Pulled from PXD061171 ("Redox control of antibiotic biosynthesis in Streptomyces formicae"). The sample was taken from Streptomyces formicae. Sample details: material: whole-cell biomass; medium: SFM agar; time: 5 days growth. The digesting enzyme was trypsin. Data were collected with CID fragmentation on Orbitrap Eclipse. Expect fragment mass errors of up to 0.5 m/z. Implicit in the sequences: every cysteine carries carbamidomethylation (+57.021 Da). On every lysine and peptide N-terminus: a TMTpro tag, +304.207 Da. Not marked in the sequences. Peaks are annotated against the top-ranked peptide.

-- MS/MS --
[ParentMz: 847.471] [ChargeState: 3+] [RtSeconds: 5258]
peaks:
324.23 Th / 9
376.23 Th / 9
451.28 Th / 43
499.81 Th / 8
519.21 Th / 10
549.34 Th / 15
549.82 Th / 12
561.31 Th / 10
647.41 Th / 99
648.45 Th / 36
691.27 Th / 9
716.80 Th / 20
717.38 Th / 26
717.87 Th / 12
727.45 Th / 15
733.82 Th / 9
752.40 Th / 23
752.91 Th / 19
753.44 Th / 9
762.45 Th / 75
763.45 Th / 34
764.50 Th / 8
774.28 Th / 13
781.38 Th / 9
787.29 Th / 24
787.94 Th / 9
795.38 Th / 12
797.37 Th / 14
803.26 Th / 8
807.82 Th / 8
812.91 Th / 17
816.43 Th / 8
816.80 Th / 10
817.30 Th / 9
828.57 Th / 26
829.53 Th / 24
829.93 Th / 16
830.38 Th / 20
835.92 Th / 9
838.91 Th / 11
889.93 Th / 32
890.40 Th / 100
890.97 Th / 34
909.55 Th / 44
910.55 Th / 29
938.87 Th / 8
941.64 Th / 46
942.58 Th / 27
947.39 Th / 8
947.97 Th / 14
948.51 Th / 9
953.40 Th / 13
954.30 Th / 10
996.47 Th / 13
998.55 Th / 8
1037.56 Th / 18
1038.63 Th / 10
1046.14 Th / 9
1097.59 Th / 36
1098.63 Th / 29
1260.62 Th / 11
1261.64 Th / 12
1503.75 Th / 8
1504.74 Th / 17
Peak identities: 324.23 y3(2+); 376.23 b1; 451.28 y1; 499.81 b8(2+); 549.34 b9(2+); 561.31 b3; 647.41 y3; 648.45 y3 isotope; 717.38 b12(2+); 752.40 b13(2+); 762.45 y4; 763.45 y4 isotope; 816.43 b14(2+); 828.57 b6; 890.40 b15(2+); 909.55 y5; 910.55 y5 isotope; 941.64 b7; 942.58 b7 isotope; 947.97 b16(2+); 996.47 b17(2+); 998.55 b8; 1037.56 y6; 1038.63 y6 isotope; 1097.59 b9; 1098.63 b9 isotope; 1260.62 b10; 1503.75 b13
Plausible peptides:
- AGQGPLLGVYDGAQFDPVK (very high)
PTMs: only the fixed ones | Calculated monoisotopic mass: 2539.3932 Da | Backbone bonds with an ion: 14 of 18 | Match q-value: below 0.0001 | Measured neutral mass: 2539.391 Da | Order not shown by the fragments: G2-Q3, G4-L6, D11-G12